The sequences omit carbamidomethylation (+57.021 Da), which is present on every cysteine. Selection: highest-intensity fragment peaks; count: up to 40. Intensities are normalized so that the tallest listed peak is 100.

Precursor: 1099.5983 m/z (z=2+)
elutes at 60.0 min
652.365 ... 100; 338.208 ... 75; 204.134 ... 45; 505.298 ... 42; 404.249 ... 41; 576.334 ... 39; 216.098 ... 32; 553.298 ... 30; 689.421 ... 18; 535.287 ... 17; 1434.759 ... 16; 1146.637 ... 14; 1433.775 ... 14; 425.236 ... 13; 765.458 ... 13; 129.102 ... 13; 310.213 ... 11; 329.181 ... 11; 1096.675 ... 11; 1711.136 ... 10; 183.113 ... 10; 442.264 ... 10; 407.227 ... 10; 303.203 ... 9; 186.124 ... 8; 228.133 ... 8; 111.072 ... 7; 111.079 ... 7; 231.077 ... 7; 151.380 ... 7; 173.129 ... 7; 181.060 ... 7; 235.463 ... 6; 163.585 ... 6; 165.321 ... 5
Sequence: [Gln->pyro-Glu]-QIISQVISEATEQVLATTVGK 99%
Modified residues: cyclisation to pyroglutamate on the N-terminus
Calculated monoisotopic mass: 2197.1842 Da
Backbone bonds with an ion: 12 of 20
Protein match: A-kinase anchor protein 1, mitochondrial (AKAP1, Q92667)
Precursor neutral mass: 2197.182 Da
Order not fixed by the main ion series: Q1-I3, S8-A10, T11-V14, G20-K21
Annotation: 129.102 y1-H2O; 186.124 y2-H2O; 204.134 y2; 216.098 int(SQ); 228.133 int(QV); 303.203 y3; 310.213 a3; 329.181 int(ISQ); 338.208 b3; 404.249 y4; 407.227 b4-H2O; 425.236 b4; 442.264 int(IISQ); 505.298 y5; 535.287 b5-H2O; 553.298 b5; 576.334 y6; 652.365 b6; 689.421 y7; 765.458 b7; 1146.637 y11

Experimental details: The sample was taken from Homo sapiens. Note that fragmentation was by HCD.